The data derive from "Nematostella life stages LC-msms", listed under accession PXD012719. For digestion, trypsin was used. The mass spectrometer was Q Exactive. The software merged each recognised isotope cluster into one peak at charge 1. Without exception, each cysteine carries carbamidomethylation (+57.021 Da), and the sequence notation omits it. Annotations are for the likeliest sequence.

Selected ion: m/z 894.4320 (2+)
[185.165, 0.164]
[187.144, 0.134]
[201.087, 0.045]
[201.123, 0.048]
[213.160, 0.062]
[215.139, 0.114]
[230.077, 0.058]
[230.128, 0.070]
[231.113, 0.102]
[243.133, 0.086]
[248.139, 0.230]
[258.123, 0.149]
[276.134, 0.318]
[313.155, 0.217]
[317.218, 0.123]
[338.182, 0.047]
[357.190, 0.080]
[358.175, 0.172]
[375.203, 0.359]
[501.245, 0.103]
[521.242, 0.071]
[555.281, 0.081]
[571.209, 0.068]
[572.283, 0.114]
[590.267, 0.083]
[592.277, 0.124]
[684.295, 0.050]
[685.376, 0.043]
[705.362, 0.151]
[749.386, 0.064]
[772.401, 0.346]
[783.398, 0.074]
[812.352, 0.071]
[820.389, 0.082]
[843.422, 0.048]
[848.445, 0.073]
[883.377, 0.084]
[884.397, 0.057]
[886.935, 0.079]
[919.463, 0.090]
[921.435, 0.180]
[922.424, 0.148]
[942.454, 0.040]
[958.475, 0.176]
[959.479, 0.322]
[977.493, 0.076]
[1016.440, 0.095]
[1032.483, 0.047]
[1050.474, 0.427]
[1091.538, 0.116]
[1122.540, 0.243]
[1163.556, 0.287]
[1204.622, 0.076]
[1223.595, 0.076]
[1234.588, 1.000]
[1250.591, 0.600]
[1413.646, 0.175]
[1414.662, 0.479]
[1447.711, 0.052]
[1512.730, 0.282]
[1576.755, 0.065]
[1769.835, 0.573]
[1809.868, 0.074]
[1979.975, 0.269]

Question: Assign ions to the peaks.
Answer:
mz,ion
248.139,a2
258.123,b2-H2O
276.134,b2
317.218,y3
357.190,b3-H2O
358.175,b3-NH3
375.203,b3
521.242,b4-NH3
592.277,y5
705.362,y6
820.389,y7
921.435,y8
1050.474,y9
1163.556,y10
1250.591,y11
1413.646,y12
1512.730,y13

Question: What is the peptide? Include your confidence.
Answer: QFVYSLETDLCDGLK (99%)